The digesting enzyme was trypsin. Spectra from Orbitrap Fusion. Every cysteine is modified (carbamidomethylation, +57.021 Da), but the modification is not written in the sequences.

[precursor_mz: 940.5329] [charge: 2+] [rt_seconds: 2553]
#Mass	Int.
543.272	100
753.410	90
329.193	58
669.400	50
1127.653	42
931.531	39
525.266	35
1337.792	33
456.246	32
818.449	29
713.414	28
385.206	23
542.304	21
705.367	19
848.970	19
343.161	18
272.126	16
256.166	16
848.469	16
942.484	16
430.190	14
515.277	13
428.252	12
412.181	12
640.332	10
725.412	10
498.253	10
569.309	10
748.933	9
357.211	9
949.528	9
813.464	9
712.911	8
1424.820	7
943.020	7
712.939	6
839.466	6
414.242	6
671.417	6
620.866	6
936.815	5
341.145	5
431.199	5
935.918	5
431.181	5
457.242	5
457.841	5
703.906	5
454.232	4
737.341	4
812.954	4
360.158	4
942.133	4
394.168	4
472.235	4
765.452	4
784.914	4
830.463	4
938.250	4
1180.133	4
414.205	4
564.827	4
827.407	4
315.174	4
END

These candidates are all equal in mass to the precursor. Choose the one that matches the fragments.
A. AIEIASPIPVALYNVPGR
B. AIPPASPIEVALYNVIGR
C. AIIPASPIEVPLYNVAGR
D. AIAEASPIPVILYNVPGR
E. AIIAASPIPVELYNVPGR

Candidate D.

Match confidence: very strong
Ion assignments:
ion	m/z
b3	256.166
internal AEA	272.126
y3	329.193
a4	357.211
b4	385.206
a5	428.252
b5	456.246
a6	515.277
b6-H2O	525.266
y5	542.304
b6	543.272
y11++	620.866
b7	640.332
y12++	669.400
y13-H2O++	703.906
y6	705.367
y13++	712.911
a8	725.412
b8	753.410
y15++	812.954
y7	818.449
y16-H2O++	839.466
y16++	848.469
y16++ M+1	848.970
y8	931.531
b10	949.528
y10	1127.653
y12	1337.792
y13	1424.820